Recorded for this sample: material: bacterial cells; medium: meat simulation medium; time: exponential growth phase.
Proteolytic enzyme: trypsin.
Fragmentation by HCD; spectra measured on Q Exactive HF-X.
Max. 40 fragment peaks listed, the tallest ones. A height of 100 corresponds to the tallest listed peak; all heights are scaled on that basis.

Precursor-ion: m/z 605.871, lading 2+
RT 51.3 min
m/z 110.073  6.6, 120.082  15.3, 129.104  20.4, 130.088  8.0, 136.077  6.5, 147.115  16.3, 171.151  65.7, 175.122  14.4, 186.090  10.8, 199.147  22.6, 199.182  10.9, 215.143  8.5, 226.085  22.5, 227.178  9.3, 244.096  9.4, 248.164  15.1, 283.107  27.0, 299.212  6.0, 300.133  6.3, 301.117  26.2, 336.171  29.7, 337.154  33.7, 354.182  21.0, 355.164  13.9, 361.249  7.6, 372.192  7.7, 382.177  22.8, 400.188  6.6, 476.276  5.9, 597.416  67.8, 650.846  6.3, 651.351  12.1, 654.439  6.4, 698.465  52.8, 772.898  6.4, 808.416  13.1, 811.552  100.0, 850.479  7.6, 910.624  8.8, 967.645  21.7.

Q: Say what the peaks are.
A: 175.122 is y1 | 597.416 is y5 | 299.212 is y5 2+ | 698.465 is y6 | 811.552 is y7 | 910.624 is y8 | 967.645 is y9 | 244.096 is b2 | 301.117 is b3 | 400.188 is b4 | 226.085 is b2-H2O | 283.107 is b3-H2O | 382.177 is b4-H2O | 372.192 is a4 | 199.182 is int II-CO | 215.143 is int LT | 227.178 is int II

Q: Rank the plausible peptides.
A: ENGVLTPIIVR
How sure: 99%

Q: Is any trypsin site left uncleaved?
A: None.

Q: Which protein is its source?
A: ParB/RepB/Spo0J family partition protein (KII88_02680, A0AB35FYL5, Leuconostoc gelidum), residues 75 to 85 (not unique: other genes encoding it, 1).

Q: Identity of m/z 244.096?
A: That's b2 at m/z 244.096, in other words the first 2 residues (EN), charge 1+.

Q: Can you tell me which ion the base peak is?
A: The peak at m/z 811.552 belongs to y7, i.e. the last 7 residues (LTPIIVR), charge 1+.